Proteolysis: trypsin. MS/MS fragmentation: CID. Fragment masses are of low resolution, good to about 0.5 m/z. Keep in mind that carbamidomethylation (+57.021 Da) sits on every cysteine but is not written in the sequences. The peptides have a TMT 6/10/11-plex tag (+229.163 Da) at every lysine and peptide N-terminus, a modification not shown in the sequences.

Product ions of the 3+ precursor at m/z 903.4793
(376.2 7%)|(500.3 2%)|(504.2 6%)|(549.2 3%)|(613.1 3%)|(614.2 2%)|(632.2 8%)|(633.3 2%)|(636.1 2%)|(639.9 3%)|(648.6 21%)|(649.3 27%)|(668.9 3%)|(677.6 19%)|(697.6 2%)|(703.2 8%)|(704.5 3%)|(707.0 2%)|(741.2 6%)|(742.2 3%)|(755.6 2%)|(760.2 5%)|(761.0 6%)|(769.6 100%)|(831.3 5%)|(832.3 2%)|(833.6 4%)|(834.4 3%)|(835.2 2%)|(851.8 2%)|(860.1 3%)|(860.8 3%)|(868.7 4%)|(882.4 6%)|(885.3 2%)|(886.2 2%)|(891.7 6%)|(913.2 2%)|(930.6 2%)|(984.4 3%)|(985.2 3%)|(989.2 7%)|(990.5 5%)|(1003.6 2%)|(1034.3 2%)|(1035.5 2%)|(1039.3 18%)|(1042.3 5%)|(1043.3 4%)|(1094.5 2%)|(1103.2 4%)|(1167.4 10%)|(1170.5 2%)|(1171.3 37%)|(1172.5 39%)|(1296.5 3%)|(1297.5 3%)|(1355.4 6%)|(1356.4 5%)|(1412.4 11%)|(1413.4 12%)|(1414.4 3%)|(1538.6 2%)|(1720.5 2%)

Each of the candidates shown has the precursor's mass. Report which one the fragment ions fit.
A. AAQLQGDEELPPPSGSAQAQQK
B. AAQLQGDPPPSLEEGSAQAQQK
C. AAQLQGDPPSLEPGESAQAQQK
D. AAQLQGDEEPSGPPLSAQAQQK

Best fit: D
The b and y ions that match come to 15 for A, 11 for B, 11 for C and 20 for D.

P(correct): 0.99
Interpreted peaks:
376.2 → y1
504.2 → y2
613.1 → b4
632.2 → y3
633.3 → y3+i
649.3 → y10²⁺
677.6 → y11²⁺
703.2 → y4
741.2 → b5
742.2 → b5+i
760.2 → y13-H2O²⁺
769.6 → y13²⁺
831.3 → y5
832.3 → y5+i
833.6 → y14²⁺
913.2 → b7
984.4 → y17²⁺
989.2 → y7
1039.3 → y18-H2O²⁺ or b19²⁺
1042.3 → b8
1043.3 → b8+i
1167.4 → b21²⁺
1171.3 → b9
1296.5 → y10
1297.5 → y10+i
1355.4 → b11
1356.4 → b11+i
1412.4 → b12
1413.4 → b12+i